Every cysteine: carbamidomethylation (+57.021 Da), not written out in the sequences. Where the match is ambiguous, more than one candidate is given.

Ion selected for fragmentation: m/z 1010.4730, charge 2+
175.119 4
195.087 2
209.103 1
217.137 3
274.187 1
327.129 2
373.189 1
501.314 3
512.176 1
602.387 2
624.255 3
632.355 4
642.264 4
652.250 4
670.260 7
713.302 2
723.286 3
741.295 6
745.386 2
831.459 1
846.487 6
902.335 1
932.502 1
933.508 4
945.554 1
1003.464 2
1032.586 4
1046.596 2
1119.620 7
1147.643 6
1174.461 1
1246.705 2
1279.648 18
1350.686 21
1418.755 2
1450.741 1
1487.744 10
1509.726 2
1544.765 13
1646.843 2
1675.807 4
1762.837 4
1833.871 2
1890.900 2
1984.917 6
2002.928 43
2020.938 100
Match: EGASMGHACSSVTLMNLVR
Probability correct: 99%
Also possible: n/a
Mods: only the fixed ones
Precursor mass error: -1.1 ppm
Share of listed intensity explained: 41%
Cleavages seen: 16 of 18
From protein: Uncharacterized protein (NEMVEDRAFT_v1g246312, A7SN52)
Species: Nematostella vectensis
Neutral mass: 2018.931 Da
Peak identities: y1+ 175.12 | y2+ 274.19 | y4+ 501.31 | y5+ 632.36 | y7+ 846.49 | y8+ 945.55 | y9+ 1032.59 | y10+ 1119.62 | y11+ 1279.65 | y12+ 1350.69 | y13+ 1487.74 | y14+ 1544.77 | y15+ 1675.81 | y16+ 1762.84 | y17+ 1833.87 | y18+ 1890.90 | b7+ 670.26 | b8+ 741.30 | b12+ 1174.46 | b4-H2O+ 327.13 | b7-H2O+ 652.25 | b8-H2O+ 723.29 | a7+ 642.26 | a8+ 713.30

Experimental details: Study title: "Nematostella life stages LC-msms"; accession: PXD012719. The analysed material came from Nematostella vectensis. Proteins were subjected to digestion with trypsin. Acquired on Q Exactive. These are deconvoluted peaks, so an ion of higher charge, the precursor included, can appear at its 1+ m/z.